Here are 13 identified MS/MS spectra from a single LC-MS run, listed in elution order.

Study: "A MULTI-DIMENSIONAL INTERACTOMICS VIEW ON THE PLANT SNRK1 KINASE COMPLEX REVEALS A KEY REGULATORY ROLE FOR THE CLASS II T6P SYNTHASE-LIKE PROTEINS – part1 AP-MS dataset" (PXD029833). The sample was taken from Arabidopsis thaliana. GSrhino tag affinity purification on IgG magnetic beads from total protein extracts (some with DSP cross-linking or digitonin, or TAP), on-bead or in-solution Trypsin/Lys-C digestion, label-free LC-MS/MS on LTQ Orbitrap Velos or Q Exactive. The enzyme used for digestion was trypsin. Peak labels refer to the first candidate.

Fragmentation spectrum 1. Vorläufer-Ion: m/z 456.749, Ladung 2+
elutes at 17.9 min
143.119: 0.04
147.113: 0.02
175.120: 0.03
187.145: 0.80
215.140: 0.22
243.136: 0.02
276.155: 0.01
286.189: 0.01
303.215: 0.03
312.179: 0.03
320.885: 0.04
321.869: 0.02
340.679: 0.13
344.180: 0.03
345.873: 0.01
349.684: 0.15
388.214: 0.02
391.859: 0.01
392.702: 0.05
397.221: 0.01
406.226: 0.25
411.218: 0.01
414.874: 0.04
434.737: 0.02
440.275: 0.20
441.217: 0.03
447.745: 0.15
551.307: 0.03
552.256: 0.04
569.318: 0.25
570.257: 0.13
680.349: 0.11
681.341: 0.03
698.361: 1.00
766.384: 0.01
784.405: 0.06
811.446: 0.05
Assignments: 147.11 -> y1, 303.22 -> y2, 440.28 -> y3, 569.32 -> y4, 698.36 -> y5, 349.68 -> y5^2, 811.45 -> y6, 406.23 -> y6^2, 215.14 -> b2, 344.18 -> b3, 766.38 -> b6, 286.19 -> y2-NH3, 551.31 -> y4-H2O, 276.16 -> y4-H2O^2, 680.35 -> y5-H2O, 340.68 -> y5-H2O^2, 397.22 -> y6-H2O^2, 187.15 -> a2, 447.75 -> prec-H2O^2, 243.14 -> internal-LE, 552.26 -> internal-EEHR
Proposed peptide: TLEEHRK
Confidence: near certain, 99%
Runners-up: none
Monoisotopic mass: 911.4825 Da; Bonds covered: 6 of 6; Source protein: AT5g04600/T32M21_200 (T32M21_200, Q9LZ65); Protein positions: 171-177; Taxon: Arabidopsis thaliana

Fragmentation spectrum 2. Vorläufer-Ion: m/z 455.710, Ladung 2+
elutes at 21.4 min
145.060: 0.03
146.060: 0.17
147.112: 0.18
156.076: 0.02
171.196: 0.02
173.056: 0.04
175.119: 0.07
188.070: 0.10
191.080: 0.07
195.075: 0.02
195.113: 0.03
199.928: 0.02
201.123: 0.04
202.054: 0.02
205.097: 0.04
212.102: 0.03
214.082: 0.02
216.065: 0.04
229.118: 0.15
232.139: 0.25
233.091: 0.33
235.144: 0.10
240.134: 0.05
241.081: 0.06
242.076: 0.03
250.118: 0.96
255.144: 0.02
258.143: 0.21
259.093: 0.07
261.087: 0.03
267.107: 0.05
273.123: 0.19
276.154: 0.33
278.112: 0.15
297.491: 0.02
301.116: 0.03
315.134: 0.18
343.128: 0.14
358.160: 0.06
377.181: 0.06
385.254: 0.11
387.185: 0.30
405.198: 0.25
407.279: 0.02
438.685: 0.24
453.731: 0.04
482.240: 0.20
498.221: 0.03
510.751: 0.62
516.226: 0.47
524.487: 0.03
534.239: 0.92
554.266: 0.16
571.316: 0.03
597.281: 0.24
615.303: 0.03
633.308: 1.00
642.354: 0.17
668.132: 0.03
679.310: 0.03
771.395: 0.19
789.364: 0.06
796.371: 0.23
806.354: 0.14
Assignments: 147.11 -> y1, 276.15 -> y2, 405.20 -> y3, 534.24 -> y4, 633.31 -> y5, 796.37 -> y6, 278.11 -> b2, 377.18 -> b3, 258.14 -> y2-H2O, 387.19 -> y3-H2O, 516.23 -> y4-H2O, 261.09 -> b2-NH3, 250.12 -> a2, 201.12 -> internal-VE-CO, 229.12 -> internal-VE, 241.08 -> internal-EE-H2O, 259.09 -> internal-EE, 358.16 -> internal-VEE
Proposed peptide: NYVEEEK
Confidence: near certain, 99%
Runners-up: none
Monoisotopic mass: 909.4080 Da; Bonds covered: 6 of 6

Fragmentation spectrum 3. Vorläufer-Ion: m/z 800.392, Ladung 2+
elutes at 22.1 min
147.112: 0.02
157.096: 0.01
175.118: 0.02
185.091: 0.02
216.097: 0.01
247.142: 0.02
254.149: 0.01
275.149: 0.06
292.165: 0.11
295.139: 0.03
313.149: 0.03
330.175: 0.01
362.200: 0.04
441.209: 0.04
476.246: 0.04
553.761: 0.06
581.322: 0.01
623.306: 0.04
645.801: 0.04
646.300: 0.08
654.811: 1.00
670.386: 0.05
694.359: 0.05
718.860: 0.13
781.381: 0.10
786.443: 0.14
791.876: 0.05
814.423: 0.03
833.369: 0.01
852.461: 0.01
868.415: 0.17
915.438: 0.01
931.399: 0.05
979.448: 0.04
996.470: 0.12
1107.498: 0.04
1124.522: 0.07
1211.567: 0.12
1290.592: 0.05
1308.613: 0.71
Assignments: 147.11 -> y1, 362.20 -> y4, 623.31 -> y6, 694.36 -> y7, 781.38 -> y8, 868.42 -> y9, 996.47 -> y10, 1211.57 -> y12, 1308.61 -> y13, 654.81 -> y13^2, 718.86 -> y14^2, 292.17 -> b2, 476.25 -> b4, 1124.52 -> b10, 979.45 -> y10-NH3, 1290.59 -> y13-H2O, 645.80 -> y13-H2O^2, 646.30 -> y13-NH3^2, 1107.50 -> b10-NH3, 553.76 -> b10-H2O^2, 791.88 -> prec-NH3^2, 157.10 -> internal-PS-CO, 185.09 -> internal-PS, 216.10 -> internal-SQ, 295.14 -> internal-PSQ-H2O, 313.15 -> internal-PSQ, 441.21 -> internal-PSQQ
Proposed peptide: YKPSQQSSAFNSGAK
Confidence: near certain, 99%
Runners-up: none
Monoisotopic mass: 1598.7689 Da; Bonds covered: 12 of 14

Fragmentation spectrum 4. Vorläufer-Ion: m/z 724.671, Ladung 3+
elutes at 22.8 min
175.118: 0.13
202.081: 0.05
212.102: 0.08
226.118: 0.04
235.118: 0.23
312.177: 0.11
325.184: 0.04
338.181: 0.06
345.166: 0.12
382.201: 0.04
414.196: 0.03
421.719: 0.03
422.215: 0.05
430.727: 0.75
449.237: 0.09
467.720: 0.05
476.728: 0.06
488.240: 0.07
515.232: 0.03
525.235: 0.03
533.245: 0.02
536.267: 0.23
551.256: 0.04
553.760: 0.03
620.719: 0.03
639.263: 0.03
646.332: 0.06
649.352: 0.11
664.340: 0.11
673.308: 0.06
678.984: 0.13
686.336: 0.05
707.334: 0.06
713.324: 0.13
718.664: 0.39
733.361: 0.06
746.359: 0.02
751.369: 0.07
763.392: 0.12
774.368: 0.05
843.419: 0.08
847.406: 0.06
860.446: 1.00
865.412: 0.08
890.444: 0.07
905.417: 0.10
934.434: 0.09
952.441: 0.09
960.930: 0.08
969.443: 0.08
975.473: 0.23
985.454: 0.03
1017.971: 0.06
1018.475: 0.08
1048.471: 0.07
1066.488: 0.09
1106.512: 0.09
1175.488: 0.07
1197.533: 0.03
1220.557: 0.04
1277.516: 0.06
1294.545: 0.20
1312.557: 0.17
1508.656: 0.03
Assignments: 175.12 -> y1, 312.18 -> y2, 449.24 -> y3, 536.27 -> y4, 649.35 -> y5, 763.39 -> y6, 382.20 -> y6^2, 860.45 -> y7, 430.73 -> y7^2, 975.47 -> y8, 488.24 -> y8^2, 1106.51 -> y9, 553.76 -> y9^2, 1220.56 -> y10, 1508.66 -> y13, 905.42 -> y16^2, 969.44 -> y17^2, 1017.97 -> y18^2, 678.98 -> y18^3, 235.12 -> b2, 551.26 -> b5, 664.34 -> b6, 751.37 -> b7, 865.41 -> b8, 952.44 -> b9, 476.73 -> b9^2, 1066.49 -> b10, 1197.53 -> b11, 1312.56 -> b12, 843.42 -> y7-NH3, 421.72 -> y7-H2O^2, 422.22 -> y7-NH3^2, 960.93 -> y17-NH3^2, 345.17 -> b3-H2O, 533.25 -> b5-H2O, 646.33 -> b6-H2O, 733.36 -> b7-H2O, 847.41 -> b8-H2O, 934.43 -> b9-H2O, 467.72 -> b9-H2O^2, 1048.47 -> b10-H2O, 525.24 -> b10-NH3^2, 1294.55 -> b12-H2O, 718.66 -> prec-H2O^3, 202.08 -> internal-SN, 212.10 -> internal-PN, 226.12 -> internal-PQ, 325.18 -> internal-PNL, 338.18 -> internal-LSH, 414.20 -> internal-PQST, 686.34 -> internal-PNLSHH, 1018.48 -> y18^2+i
Proposed peptide: HPQSTLSNSNMDPNLSHHR
Confidence: near certain, 99%
Runners-up: none
Monoisotopic mass: 2170.9926 Da; Bonds covered: 17 of 18

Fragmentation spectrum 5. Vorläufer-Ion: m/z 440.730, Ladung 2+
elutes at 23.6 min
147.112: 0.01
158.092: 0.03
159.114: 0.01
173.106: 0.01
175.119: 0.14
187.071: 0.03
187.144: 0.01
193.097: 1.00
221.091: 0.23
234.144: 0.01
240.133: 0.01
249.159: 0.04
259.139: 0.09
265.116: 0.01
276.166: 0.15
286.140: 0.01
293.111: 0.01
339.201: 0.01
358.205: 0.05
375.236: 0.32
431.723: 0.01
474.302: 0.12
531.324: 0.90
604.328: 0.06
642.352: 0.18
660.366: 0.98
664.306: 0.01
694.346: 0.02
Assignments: 175.12 -> y1, 276.17 -> y2, 375.24 -> y3, 474.30 -> y4, 531.32 -> y5, 660.37 -> y6, 221.09 -> b2, 158.09 -> y1-NH3, 259.14 -> y2-NH3, 358.21 -> y3-NH3, 642.35 -> y6-H2O, 193.10 -> a2, 431.72 -> prec-H2O^2, 187.07 -> internal-EG, 265.12 -> internal-YE-CO, 286.14 -> internal-EGV, 293.11 -> internal-YE
Proposed peptide: GYEGVVTR
Confidence: near certain, 99%
Runners-up: none
Monoisotopic mass: 879.4450 Da; Bonds covered: 6 of 7

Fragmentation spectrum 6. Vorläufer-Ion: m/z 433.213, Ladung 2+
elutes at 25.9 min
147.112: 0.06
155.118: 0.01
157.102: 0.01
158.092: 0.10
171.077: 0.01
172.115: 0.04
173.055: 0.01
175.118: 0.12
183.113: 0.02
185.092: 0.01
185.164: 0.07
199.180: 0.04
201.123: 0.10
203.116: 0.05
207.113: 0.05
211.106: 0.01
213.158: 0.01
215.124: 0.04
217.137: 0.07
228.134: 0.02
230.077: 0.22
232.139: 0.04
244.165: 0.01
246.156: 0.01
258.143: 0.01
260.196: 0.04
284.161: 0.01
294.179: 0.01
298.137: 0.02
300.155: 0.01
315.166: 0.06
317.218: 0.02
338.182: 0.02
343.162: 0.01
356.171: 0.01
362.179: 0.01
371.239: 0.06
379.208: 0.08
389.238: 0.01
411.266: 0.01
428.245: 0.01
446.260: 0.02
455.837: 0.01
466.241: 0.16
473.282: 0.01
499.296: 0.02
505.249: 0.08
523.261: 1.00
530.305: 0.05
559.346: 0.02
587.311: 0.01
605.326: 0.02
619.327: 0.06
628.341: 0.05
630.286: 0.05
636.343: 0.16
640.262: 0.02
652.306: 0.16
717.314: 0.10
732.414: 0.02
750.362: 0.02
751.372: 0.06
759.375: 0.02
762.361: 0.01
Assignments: 175.12 -> y1, 232.14 -> y2, 379.21 -> y3, 466.24 -> y4, 523.26 -> y5, 636.34 -> y6, 751.37 -> y7, 230.08 -> b3, 343.16 -> b4, 158.09 -> y1-NH3, 362.18 -> y3-NH3, 505.25 -> y5-H2O, 315.17 -> a4, 173.06 -> internal-GD, 258.14 -> internal-LGS
Proposed peptide: GGDLGSFGR
Confidence: near certain, 99%
Runners-up: none
Monoisotopic mass: 864.4090 Da; Bonds covered: 7 of 8; Source protein: Peptidyl-prolyl cis-trans isomerase Pin1 (PIN1, Q9SL42); Protein positions: 75-83; Taxon: Arabidopsis thaliana

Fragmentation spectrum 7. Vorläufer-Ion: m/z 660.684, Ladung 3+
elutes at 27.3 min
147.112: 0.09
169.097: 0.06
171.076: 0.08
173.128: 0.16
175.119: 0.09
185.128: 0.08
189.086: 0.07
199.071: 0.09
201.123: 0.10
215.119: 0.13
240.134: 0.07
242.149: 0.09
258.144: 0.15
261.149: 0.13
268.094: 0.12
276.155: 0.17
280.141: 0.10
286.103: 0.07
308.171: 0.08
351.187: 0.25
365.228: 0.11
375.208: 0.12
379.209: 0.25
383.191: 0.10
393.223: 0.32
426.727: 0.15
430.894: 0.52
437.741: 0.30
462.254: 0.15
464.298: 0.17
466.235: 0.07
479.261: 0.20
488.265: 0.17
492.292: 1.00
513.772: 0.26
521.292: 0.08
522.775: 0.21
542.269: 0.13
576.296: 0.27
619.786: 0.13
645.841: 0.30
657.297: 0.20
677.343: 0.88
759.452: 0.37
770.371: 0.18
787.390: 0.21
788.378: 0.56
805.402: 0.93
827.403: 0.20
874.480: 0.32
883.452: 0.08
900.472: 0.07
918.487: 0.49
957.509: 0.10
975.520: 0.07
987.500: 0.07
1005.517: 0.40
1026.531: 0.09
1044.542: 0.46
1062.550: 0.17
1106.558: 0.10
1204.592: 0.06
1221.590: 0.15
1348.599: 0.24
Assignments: 147.11 -> y1, 276.16 -> y2, 462.25 -> y4, 576.30 -> y5, 677.34 -> y6, 805.40 -> y7, 918.49 -> y8, 1005.52 -> y9, 1106.56 -> y10, 1221.59 -> y11, 185.13 -> b2, 393.22 -> b4, 492.29 -> b5, 759.45 -> b8, 874.48 -> b9, 437.74 -> b9^2, 975.52 -> b10, 488.27 -> b10^2, 1062.55 -> b11, 258.14 -> y2-H2O, 280.14 -> y5-NH3^2, 787.39 -> y7-H2O, 788.38 -> y7-NH3, 900.47 -> y8-H2O, 987.50 -> y9-H2O, 375.21 -> b4-H2O, 957.51 -> b10-H2O, 479.26 -> b10-H2O^2, 1044.54 -> b11-H2O, 522.78 -> b11-H2O^2, 365.23 -> a4, 464.30 -> a5, 169.10 -> internal-PA, 171.08 -> internal-TS-H2O, 173.13 -> internal-SL-CO, 189.09 -> internal-TS, 201.12 -> internal-SL, 242.15 -> internal-LQ, 308.17 -> internal-AHV, 379.21 -> internal-AAHV, 383.19 -> internal-PAVD
Proposed peptide: IAAHVPAVDTSLQTNSVEK
Confidence: near certain, 99%
Runners-up: none
Monoisotopic mass: 1979.0324 Da; Bonds covered: 13 of 18

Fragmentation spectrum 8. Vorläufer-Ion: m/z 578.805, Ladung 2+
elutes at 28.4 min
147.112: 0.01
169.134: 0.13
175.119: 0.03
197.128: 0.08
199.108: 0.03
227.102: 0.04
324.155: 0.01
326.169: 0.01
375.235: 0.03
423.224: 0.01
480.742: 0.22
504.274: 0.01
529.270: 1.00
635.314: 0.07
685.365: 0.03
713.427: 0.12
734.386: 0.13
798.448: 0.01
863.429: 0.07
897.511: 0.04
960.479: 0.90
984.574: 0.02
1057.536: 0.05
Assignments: 175.12 -> y1, 375.24 -> y3, 504.27 -> y4, 635.31 -> y5, 734.39 -> y6, 863.43 -> y7, 960.48 -> y8, 480.74 -> y8^2, 1057.54 -> y9, 529.27 -> y9^2, 197.13 -> b2, 423.22 -> b4, 169.13 -> a2, 199.11 -> internal-PE-CO, 227.10 -> internal-PE, 324.16 -> internal-PPE, 326.17 -> internal-PEV
Proposed peptide: VPPEVMESIR
Confidence: near certain, 99%
Runners-up: none
Monoisotopic mass: 1155.5958 Da; Bonds covered: 8 of 9

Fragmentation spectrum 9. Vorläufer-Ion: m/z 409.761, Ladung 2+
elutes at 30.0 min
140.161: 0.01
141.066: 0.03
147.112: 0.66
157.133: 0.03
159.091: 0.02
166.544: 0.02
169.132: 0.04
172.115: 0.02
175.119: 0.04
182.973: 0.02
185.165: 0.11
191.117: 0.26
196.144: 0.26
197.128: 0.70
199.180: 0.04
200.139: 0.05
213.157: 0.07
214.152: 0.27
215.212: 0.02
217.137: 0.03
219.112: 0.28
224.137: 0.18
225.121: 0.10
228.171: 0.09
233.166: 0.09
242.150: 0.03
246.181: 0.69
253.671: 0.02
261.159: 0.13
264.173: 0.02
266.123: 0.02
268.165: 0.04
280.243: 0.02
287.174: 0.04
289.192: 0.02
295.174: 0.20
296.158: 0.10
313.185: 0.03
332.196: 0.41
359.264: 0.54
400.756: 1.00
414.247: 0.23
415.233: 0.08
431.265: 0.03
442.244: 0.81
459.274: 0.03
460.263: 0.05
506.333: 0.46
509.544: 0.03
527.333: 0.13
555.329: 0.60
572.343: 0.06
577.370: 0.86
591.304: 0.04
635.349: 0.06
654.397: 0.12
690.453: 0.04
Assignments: 147.11 -> y1, 246.18 -> y2, 359.26 -> y3, 506.33 -> y4, 253.67 -> y4^2, 577.37 -> y5, 289.19 -> y5^2, 690.45 -> y6, 242.15 -> b2, 313.19 -> b3, 228.17 -> y2-H2O, 224.14 -> b2-H2O, 225.12 -> b2-NH3, 295.17 -> b3-H2O, 296.16 -> b3-NH3, 442.24 -> b4-H2O, 555.33 -> b5-H2O, 654.40 -> b6-H2O, 214.15 -> a2, 400.76 -> prec-H2O^2, 191.12 -> internal-AF-CO, 219.11 -> internal-AF, 233.17 -> internal-FI-CO, 261.16 -> internal-FI, 332.20 -> internal-LAF, 431.27 -> internal-AFIV
Proposed peptide: QLAFIVK
Confidence: near certain, 99%
Runners-up: none
Monoisotopic mass: 817.5062 Da; Bonds covered: 6 of 6

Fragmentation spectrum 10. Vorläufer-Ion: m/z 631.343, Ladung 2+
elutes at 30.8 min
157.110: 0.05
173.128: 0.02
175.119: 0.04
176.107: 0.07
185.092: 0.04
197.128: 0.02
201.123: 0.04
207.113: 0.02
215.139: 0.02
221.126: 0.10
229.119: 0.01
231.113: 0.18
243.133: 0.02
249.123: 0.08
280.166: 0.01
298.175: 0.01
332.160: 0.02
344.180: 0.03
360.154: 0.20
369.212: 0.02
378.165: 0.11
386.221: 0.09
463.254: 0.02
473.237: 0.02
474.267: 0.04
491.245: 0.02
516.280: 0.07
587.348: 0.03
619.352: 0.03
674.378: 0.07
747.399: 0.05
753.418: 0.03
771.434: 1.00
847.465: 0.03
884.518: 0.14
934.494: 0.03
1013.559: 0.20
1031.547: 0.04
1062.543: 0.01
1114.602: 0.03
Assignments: 175.12 -> y1, 474.27 -> y4, 587.35 -> y5, 674.38 -> y6, 771.43 -> y7, 386.22 -> y7^2, 884.52 -> y8, 1013.56 -> y9, 1114.60 -> y10, 249.12 -> b2, 378.17 -> b3, 491.25 -> b4, 753.42 -> y7-H2O, 231.11 -> b2-H2O, 360.15 -> b3-H2O, 473.24 -> b4-H2O, 221.13 -> a2, 463.25 -> a4, 173.13 -> internal-SI-CO, 185.09 -> internal-PS, 201.12 -> internal-SI, 215.14 -> internal-EL-CO, 229.12 -> internal-VE, 243.13 -> internal-EL, 280.17 -> internal-LPS-H2O, 298.18 -> internal-LPS, 344.18 -> internal-TEL, 369.21 -> internal-PSIA
Proposed peptide: FTELPSIAVER
Confidence: near certain, 99%
Runners-up: none
Monoisotopic mass: 1260.6714 Da; Bonds covered: 8 of 10

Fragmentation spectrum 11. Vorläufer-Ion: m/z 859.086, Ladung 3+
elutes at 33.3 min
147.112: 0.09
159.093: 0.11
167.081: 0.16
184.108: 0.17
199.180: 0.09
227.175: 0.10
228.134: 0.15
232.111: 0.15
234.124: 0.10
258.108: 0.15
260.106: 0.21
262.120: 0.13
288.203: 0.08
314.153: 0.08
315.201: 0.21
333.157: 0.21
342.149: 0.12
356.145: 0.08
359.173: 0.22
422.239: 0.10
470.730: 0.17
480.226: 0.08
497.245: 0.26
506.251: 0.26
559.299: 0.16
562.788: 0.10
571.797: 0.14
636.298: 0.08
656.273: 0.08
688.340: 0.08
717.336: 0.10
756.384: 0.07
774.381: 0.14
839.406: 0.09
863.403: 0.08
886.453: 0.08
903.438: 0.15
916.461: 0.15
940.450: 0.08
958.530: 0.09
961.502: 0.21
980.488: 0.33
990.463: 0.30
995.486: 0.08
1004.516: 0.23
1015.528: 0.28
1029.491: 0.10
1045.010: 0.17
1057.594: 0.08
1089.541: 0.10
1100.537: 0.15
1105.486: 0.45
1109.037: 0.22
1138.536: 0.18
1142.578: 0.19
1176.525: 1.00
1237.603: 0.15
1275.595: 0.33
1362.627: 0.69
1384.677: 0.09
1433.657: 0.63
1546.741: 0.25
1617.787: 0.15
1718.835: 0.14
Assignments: 147.11 -> y1, 422.24 -> y3, 559.30 -> y4, 688.34 -> y5, 903.44 -> y7, 990.46 -> y8, 1105.49 -> y9, 1176.53 -> y10, 1275.60 -> y11, 1362.63 -> y12, 1433.66 -> y13, 717.34 -> y13^2, 1546.74 -> y14, 1617.79 -> y15, 1718.84 -> y16, 916.46 -> y17^2, 980.49 -> y19^2, 1045.01 -> y20^2, 1109.04 -> y21^2, 260.11 -> b2, 359.17 -> b3, 1029.49 -> b10, 1142.58 -> b11, 1100.54 -> y21-NH3^2, 342.15 -> b3-NH3, 656.27 -> b6-NH3, 839.41 -> b8-H2O, 940.45 -> b9-H2O, 232.11 -> a2, 228.13 -> internal-VQ, 258.11 -> internal-QE
Proposed peptide: QMVQEGALTALASVADSSQEHFQK
Confidence: near certain, 99%
Runners-up: none
Monoisotopic mass: 2574.2384 Da; Bonds covered: 19 of 23

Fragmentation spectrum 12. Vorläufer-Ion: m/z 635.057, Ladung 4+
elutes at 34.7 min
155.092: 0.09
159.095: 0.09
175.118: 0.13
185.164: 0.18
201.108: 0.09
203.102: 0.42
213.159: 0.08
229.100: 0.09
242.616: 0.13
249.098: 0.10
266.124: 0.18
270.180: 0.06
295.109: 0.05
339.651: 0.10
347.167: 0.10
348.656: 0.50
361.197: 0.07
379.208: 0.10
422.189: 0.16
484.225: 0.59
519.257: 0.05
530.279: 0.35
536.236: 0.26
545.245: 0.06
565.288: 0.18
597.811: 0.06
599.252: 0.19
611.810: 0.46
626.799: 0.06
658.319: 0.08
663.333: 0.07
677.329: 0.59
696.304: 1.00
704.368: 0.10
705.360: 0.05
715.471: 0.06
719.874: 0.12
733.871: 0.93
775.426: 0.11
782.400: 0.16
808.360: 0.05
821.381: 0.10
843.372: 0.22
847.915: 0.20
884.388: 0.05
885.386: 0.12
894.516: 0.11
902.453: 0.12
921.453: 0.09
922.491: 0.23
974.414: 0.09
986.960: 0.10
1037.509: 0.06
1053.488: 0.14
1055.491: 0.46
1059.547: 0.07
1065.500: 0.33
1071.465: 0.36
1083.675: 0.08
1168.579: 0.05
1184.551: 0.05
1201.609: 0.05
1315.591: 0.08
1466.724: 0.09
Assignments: 175.12 -> y1, 347.17 -> y3, 484.23 -> y4, 242.62 -> y4^2, 599.25 -> y5, 696.30 -> y6, 348.66 -> y6^2, 843.37 -> y7, 422.19 -> y7^2, 974.41 -> y8, 1071.47 -> y9, 536.24 -> y9^2, 1184.55 -> y10, 1315.59 -> y11, 808.36 -> y13^2, 986.96 -> y16^2, 266.12 -> b2, 379.21 -> b3, 565.29 -> b4, 775.43 -> b6, 922.49 -> b7, 1059.55 -> b8, 530.28 -> b8^2, 611.81 -> b9^2, 677.33 -> b10^2, 1466.72 -> b11, 733.87 -> b11^2, 782.40 -> b12^2, 847.92 -> b13^2, 921.45 -> b14^2, 339.65 -> y6-H2O^2, 249.10 -> b2-NH3, 361.20 -> b3-H2O, 229.10 -> internal-PM, 295.11 -> internal-YM
Proposed peptide: HQLWPLFHYMLPMFPDHGDR
Confidence: near certain, 99%
Runners-up: none
Monoisotopic mass: 2536.1933 Da; Bonds covered: 16 of 19

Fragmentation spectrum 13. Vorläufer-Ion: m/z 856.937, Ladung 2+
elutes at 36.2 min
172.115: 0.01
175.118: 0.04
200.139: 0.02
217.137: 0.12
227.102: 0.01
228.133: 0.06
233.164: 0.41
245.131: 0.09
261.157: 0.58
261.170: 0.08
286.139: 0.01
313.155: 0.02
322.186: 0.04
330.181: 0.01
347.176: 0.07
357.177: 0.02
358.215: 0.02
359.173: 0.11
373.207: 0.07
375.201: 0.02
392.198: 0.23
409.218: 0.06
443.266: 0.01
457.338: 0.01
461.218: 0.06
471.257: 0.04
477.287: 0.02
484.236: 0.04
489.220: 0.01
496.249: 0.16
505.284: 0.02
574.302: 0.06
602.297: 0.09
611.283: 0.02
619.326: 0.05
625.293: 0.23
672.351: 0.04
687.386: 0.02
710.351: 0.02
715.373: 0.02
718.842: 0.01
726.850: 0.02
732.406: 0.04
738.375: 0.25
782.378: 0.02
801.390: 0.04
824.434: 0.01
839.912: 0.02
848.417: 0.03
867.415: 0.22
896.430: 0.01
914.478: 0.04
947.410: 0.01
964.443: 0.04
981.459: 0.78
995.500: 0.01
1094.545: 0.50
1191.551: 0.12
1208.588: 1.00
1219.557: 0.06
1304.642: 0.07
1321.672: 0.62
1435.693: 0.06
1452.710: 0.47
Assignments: 175.12 -> y1, 322.19 -> y2, 409.22 -> y3, 496.25 -> y4, 625.29 -> y5, 738.38 -> y6, 867.42 -> y7, 981.46 -> y8, 1094.55 -> y9, 1208.59 -> y10, 1321.67 -> y11, 1452.71 -> y12, 261.16 -> b2, 392.20 -> b3, 505.28 -> b4, 619.33 -> b5, 732.41 -> b6, 1304.64 -> b11, 1191.55 -> y10-NH3, 1435.69 -> y12-NH3, 602.30 -> b5-NH3, 233.16 -> a2, 477.29 -> a4, 848.42 -> prec-NH3^2, 200.14 -> internal-LN-CO, 217.14 -> internal-LM-CO, 228.13 -> internal-LN, 245.13 -> internal-LM, 357.18 -> internal-LNE, 358.22 -> internal-LML, 359.17 -> internal-MLN
Proposed peptide: FLMLNLNEIESSFR
Confidence: near certain, 99%
Runners-up: none
Monoisotopic mass: 1711.8603 Da; Bonds covered: 12 of 13
Probable co-eluting peptide: VNPWNVDAVADAMDSALEVAEPEK [z=3] - 373.21 -> y3, 672.35 -> y6, 801.39 -> y7, 914.48 -> y8